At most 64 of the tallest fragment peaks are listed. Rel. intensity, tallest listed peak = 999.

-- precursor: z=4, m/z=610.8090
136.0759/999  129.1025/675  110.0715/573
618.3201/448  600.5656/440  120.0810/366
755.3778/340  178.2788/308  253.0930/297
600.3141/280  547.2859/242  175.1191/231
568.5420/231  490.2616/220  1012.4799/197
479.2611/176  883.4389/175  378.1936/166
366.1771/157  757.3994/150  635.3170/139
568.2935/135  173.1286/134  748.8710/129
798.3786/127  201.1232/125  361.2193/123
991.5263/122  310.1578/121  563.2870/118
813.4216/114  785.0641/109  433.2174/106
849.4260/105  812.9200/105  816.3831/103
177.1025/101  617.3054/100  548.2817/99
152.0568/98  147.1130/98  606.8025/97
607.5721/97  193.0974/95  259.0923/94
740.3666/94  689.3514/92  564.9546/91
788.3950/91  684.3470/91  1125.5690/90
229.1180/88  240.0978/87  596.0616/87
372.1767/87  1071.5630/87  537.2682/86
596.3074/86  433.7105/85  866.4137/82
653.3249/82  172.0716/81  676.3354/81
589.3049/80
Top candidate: HDLLSSYKEELLEQHQESVR
How sure: 0.99
Chemical formula: C105H166N30O37
Precursor error: +1.6 ppm
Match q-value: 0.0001
Order not fixed by the main ion series: H1-D2, E10-L11, S18-V19
Peak annotations: imm Y at 136.08; imm H at 110.07; y5 at 618.32; y6 at 755.38; b2 at 253.09; y5-H2O at 600.31; y1 at 175.12; y4 at 490.26; y8 at 1012.48; b4 at 479.26; y7 at 883.44; y6++ at 378.19; b3 at 366.18; b6-H2O at 635.32; LS-CO internal at 173.13; y12++ at 748.87; b7-H2O at 798.38; LS internal at 201.12; y3 at 361.22; y9++ at 563.29; y13++ iso1 at 813.42; y7-H2O++ at 433.22; y13++ at 812.92; b7 at 816.38; b5-H2O at 548.28; EE internal at 259.09; a7 at 788.40; y11++ at 684.35; y9 at 1125.57; DL internal at 229.12; EEL internal at 372.18; b9++ at 537.27; y7-NH3++ at 433.71; y7-NH3 at 866.41; b6 at 653.32

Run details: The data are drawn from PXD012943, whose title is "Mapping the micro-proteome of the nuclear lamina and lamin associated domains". Sample from Mus musculus. For digestion, trypsin was used. The fragmentation method was HCD, and the measurements were made on LTQ Orbitrap.